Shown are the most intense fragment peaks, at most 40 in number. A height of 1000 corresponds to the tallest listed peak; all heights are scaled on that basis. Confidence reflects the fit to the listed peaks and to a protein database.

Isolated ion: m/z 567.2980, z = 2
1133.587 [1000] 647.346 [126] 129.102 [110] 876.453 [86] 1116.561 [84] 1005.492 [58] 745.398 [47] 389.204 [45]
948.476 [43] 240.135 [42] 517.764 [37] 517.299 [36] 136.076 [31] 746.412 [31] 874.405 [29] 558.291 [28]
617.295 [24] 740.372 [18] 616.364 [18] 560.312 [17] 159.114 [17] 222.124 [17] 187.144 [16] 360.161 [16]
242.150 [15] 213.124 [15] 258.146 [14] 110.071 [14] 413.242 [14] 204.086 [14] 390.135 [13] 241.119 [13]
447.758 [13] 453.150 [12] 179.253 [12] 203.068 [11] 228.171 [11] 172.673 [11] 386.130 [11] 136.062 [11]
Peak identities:
1133.587	p
876.453	y8
1005.492	y9
745.398	b6
389.204	y4
240.135	b2-H2O
517.299	y5
558.291	p-H2O^2+
617.295	b5
616.364	y6
258.146	b2
241.119	b2-NH3
Best candidate: KEMEVKPSSV
Confidence in the match: very high
Mods: none
Molecular formula: C48H84N12O17S
Explained intensity: 65%
Bonds covered: 5 of 9
Protein match: Protein BTG3 (BTG3, Q14201)
Residues: 155-164
Species: Homo sapiens
Precursor neutral mass: 1132.581 Da
Probable second peptide in the scan: GEDSVSGSQRI (2+), giving y5 560.312, y6 647.346, y7 746.412, y9 948.476

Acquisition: In terms of species, the sample is from Homo sapiens. Experimental condition: material: primary tumor tissue (large intestine); clinical group: mucinous adenocarcinoma; extract: HLA class I peptides (W6/32 immunoprecipitation). Digestion protocol: none (no protease). Acquired on Orbitrap Ascend.